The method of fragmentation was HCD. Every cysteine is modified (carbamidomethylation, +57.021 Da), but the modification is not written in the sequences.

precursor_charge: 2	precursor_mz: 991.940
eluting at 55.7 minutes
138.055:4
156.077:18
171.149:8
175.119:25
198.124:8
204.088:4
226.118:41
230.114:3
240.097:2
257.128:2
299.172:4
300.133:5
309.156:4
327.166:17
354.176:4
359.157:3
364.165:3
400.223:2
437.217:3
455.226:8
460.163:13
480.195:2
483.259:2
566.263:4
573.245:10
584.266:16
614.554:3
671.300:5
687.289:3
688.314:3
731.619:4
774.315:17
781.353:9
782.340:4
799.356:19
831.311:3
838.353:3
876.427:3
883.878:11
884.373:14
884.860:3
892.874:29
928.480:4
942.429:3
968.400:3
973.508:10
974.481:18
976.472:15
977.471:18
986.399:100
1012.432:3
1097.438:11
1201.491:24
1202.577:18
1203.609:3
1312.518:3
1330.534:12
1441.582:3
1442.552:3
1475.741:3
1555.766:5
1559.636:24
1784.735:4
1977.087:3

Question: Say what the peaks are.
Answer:
156.08 y1
300.13 y3
460.16 y4
573.25 y5
687.29 y6
774.32 y7
986.40 y9
1201.49 y11
1330.53 y12
1559.64 y14
1784.74 y16
892.87 y16^2
968.40 y9-18
1097.44 y10-17
1312.52 y12-18
1441.58 y13-17
883.88 y16-18^2
884.37 y16-17^2
171.15 a2
198.12 int PQ-28
226.12 int PQ
230.11 int QT
309.16 int PQT-18
327.17 int PQT
359.16 int TQE
455.23 int PQTQ
584.27 int PQTQE
671.30 int PQTQES

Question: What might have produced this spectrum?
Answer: VVPQTQESQPDSNLCGSH
Confidence in the match: secure, 99%

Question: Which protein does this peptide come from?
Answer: Prostasin (PRSS8, Q16651), residues 292 to 309.